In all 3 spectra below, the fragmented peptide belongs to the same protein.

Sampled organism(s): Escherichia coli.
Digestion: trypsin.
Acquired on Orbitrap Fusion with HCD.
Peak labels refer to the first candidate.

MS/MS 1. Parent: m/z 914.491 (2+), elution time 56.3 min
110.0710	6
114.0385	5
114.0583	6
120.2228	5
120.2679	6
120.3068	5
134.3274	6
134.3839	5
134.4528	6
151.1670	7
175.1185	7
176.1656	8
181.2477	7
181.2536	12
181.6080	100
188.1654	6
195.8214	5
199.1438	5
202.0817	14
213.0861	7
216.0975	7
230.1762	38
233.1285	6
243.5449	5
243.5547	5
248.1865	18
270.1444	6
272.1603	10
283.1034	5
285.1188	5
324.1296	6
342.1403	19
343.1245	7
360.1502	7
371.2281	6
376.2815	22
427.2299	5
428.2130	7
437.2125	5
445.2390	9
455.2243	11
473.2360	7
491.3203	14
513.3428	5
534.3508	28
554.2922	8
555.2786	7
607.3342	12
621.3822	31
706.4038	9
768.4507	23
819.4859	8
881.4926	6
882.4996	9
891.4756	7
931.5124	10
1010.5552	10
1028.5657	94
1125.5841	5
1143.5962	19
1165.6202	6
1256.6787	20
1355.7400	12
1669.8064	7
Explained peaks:
202.0817	b2
213.0861	int(DP)
216.0975	int(NT)
272.1603	int(TGL)
285.1188	b3-18
342.1403	b4-18
343.1245	b4-17
360.1502	b4
371.2281	int(TGLV)
376.2815	y1
445.2390	a5
455.2243	b5-18
473.2360	b5
534.3508	y3
554.2922	b6-18
555.2786	b6-17
621.3822	y4
768.4507	y5
931.5124	y6
1010.5552	y7-18
1028.5657	y7
1125.5841	y8-18
1143.5962	y8
1256.6787	y9
1355.7400	y10
Peptide call: SNTGLVIDPYFSGTK(tmt), 99%

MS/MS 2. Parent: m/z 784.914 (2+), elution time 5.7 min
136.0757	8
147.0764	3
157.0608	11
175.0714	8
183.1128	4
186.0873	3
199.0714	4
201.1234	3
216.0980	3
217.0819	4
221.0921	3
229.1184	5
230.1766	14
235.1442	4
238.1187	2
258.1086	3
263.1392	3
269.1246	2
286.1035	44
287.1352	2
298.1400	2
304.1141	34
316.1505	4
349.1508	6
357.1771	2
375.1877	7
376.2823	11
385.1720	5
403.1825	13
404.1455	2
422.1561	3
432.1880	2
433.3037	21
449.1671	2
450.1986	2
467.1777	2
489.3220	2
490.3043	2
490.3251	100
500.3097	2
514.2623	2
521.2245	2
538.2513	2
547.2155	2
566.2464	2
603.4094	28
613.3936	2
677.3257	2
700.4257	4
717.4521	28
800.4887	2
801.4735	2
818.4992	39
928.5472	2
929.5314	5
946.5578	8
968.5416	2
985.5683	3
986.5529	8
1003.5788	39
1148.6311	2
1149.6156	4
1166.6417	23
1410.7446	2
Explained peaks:
136.0757	imm Y
147.0764	a2
157.0608	b2-18
175.0714	b2
186.0873	int(GQ)
199.0714	int(SE-18)
201.1234	int(EV-28)
216.0980	int(TN)
217.0819	int(SE)
221.0921	int(YG)
229.1184	int(EV)
235.1442	int(VY-28)
263.1392	int(VY)
269.1246	int(GQT-18)
286.1035	b3-18
287.1352	int(GQT)
298.1400	int(SEV-18)
304.1141	b3
316.1505	int(SEV)
349.1508	int(YGQ)
375.1877	a4
376.2823	y1
385.1720	b4-18
403.1825	b4
433.3037	y2
450.1986	int(YGQT)
490.3251	y3
538.2513	a5
566.2464	b5
603.4094	y4
700.4257	y5-17
717.4521	y5
800.4887	y6-18
801.4735	y6-17
818.4992	y6
928.5472	y7-18
929.5314	y7-17
946.5578	y7
985.5683	y8-18
986.5529	y8-17
1003.5788	y8
1148.6311	y9-18
1149.6156	y9-17
1166.6417	y9
Peptide call: SSEVYGQTNIGGK(tmt), 99%

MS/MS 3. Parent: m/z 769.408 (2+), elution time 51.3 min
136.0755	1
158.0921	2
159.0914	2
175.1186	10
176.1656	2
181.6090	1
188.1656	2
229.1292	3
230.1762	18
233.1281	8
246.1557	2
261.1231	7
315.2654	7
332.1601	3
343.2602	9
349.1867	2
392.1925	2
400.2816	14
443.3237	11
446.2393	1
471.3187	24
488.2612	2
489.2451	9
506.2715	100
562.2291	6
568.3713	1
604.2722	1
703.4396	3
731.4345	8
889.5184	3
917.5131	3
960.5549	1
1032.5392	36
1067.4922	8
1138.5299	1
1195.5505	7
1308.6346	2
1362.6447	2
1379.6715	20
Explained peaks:
136.0755	imm Y
158.0921	y1-17
159.0914	imm W
175.1186	y1
229.1292	y2-17
233.1281	int(PY-28)
246.1557	y2
261.1231	int(PY)
315.2654	a1
332.1601	int(APY)
343.2602	b1
392.1925	y3-17
400.2816	b2
443.3237	a3
471.3187	b3
488.2612	y4-18
489.2451	y4-17
506.2715	y4
562.2291	int(PYWD)
568.3713	b4
604.2722	y5-17
703.4396	a5
731.4345	b5
889.5184	a6
917.5131	b6
1032.5392	b7
1067.4922	y8
1138.5299	y9
1195.5505	y10
Peptide call: (tmt)-LGAPYWDPYAR, 99%

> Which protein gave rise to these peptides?
Glycerol kinase (glpK, P0A6F4).

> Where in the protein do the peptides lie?
SNTGLVIDPYFSGTK (127-141), SSEVYGQTNIGGK (221-233), LGAPYWDPYAR (352-362).

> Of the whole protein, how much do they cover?
Residue count: 39 covered of 502 total (8%).